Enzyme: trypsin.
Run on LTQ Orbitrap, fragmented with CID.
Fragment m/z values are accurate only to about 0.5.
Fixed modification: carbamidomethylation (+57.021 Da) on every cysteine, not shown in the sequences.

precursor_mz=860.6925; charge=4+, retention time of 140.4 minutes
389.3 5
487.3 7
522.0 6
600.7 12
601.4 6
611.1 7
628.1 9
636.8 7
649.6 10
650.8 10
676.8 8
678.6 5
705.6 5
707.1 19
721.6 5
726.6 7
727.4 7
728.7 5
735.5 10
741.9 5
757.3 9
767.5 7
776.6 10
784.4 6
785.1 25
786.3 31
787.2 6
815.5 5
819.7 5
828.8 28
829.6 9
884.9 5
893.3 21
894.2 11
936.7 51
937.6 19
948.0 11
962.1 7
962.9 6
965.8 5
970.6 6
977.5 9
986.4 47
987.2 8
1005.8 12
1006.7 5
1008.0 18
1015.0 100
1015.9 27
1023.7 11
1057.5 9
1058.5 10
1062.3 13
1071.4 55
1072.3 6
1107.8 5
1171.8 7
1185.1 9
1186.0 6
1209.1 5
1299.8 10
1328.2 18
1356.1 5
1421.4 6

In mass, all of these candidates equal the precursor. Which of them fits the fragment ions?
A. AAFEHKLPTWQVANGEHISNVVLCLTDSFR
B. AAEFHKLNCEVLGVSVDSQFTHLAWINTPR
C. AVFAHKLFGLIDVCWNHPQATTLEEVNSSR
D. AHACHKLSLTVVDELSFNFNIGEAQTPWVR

B: AAEFHKLNCEVLGVSVDSQFTHLAWINTPR.

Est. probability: 90%
Peak assignments: 487.3 y4; 786.3 y6; 970.6 y8; 893.3 y15++; 936.7 y16++; 986.4 y17++; 1015.0 y18++; 676.8 y18+++; 1185.1 y21++; 1008.0 y26+++; 1299.8 b11; 650.8 b11++; 707.1 b12++; 735.5 b13++; 785.1 b14++; 828.8 b15++; 1062.3 y19-H2O++; 600.7 b10++ or y5; 1071.4 y19++ or b9; 787.2 y6 isotope